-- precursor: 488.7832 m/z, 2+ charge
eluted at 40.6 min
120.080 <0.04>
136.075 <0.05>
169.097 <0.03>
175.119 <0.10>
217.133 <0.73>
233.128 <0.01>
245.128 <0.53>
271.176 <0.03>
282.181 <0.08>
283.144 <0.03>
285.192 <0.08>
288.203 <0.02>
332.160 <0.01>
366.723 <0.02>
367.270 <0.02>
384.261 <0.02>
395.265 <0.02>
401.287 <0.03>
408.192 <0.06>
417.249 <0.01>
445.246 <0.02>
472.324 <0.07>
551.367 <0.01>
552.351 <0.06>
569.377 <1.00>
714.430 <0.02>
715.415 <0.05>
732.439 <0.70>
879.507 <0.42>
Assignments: 175.119 (y1) | 288.203 (y2) | 401.287 (y3) | 472.324 (y4) | 569.377 (y5) | 285.192 (y5(2+)) | 732.439 (y6) | 366.723 (y6(2+)) | 879.507 (y7) | 245.128 (b2) | 408.192 (b3) | 271.176 (y2-17) | 384.261 (y3-17) | 552.351 (y5-17) | 715.415 (y6-17) | 217.133 (a2) | 169.097 (internal PA) | 282.181 (internal PAL) | 332.160 (internal YPA) | 395.265 (internal PALI) | 445.246 (internal YPAL) | 120.080 (immonium F) | 136.075 (immonium Y)
Peptide candidates:
1. PFYPALIR (confidence 99%)
Monoisotopic mass: 975.5542 Da; Matched intensity: 98%; Cleavages seen: 7 of 7; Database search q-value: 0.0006; From protein: Nucleoside diphosphate kinase, mitochondrial (NME4, O00746); Position in protein: 92-99; Organism: Homo sapiens

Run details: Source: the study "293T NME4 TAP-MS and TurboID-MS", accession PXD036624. This one is from Homo sapiens. Sample details: strain: HEK293T; material: cells; treatment: bait: NME4. Proteins were subjected to digestion with trypsin. Instrument = Q Exactive HF; fragmentation = HCD.